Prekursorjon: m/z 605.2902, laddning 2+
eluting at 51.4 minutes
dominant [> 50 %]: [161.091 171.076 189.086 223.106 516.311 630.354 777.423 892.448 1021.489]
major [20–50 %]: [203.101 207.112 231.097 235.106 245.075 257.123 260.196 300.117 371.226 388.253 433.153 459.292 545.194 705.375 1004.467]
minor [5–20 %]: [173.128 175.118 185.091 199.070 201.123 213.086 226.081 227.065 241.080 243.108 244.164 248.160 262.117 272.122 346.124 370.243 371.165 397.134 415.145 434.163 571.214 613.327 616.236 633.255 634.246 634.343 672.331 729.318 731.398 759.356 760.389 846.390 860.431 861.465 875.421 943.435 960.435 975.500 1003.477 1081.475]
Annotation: none
Interpretation: no reliable match
Measured neutral mass: 1208.566 Da

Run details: The digestion used trypsin. Acquisition instrument: Q Exactive.